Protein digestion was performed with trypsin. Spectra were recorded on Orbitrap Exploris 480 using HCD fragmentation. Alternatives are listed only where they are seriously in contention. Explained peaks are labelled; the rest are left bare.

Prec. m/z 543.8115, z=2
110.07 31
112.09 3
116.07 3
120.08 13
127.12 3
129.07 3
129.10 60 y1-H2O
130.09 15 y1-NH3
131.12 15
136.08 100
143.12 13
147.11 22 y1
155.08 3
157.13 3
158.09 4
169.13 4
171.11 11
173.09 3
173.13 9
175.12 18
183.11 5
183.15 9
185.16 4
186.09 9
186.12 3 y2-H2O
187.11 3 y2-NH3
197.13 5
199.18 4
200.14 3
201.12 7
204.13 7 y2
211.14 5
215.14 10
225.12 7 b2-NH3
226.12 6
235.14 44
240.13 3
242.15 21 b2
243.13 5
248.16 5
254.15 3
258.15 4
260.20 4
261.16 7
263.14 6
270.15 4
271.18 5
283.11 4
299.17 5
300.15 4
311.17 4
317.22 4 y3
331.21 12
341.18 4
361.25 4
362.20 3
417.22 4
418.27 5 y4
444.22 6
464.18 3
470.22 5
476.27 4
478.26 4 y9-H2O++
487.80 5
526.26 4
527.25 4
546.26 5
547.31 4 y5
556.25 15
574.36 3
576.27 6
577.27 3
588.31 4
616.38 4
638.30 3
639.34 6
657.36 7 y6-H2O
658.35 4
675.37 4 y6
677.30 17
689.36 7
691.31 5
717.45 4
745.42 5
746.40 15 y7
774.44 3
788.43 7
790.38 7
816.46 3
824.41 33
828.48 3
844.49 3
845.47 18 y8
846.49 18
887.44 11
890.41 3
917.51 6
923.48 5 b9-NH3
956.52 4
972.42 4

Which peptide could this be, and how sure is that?
LQVAQETLGK - 99%